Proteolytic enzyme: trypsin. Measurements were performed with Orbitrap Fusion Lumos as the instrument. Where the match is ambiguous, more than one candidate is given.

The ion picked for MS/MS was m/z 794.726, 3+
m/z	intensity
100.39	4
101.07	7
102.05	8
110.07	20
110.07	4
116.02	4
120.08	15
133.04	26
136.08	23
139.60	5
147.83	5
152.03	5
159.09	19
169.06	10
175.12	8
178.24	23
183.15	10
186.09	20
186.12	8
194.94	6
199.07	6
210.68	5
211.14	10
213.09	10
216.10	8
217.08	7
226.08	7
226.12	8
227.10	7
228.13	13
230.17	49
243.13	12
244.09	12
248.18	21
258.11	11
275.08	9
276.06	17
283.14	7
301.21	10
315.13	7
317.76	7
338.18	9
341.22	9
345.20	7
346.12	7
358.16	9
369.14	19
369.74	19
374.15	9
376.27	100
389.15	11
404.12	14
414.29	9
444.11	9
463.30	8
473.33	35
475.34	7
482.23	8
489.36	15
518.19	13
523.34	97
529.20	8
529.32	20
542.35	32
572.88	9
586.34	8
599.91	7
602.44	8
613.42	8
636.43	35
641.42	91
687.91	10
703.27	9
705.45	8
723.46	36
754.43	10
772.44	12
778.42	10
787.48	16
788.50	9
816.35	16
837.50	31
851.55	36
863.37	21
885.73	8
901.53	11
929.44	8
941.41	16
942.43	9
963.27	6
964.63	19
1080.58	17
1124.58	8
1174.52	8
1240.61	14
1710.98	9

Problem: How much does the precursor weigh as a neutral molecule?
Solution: Take the m/z, subtract 1.00728, multiply what remains by 3, and you get 2381.156 Da.

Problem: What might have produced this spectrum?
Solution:
1) GQC[Carbamidomethyl]DLELINVC[Carbamidomethyl]NENSLFK[TMT6plex]	confident, 99%

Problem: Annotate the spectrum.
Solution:
ion	m/z
y1	376.27
y2	523.34
y3	636.43
y4	723.46
y5	837.50
y7	1080.58
y8	1240.61
b2	186.09
b3	346.12
b6	703.27
b7	816.35
b8	929.44
y4-H2O	705.45
b2-NH3	169.06
b4-NH3	444.11
internal-LIN	341.22
internal-DLE	358.16
internal-NVC[Carbamidomethyl]	374.15
internal-C[Carbamidomethyl]DL	389.15
internal-QC[Carbamidomethyl]D	404.12
internal-C[Carbamidomethyl]DLE	518.19
imm. Q	101.07
imm. E	102.05
imm. F	120.08
imm. C(cam)	133.04
cleaved tag	230.17

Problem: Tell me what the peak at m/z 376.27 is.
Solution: The peak at m/z 376.27 is assigned to y1, which represents the last residue (K), charge 1+.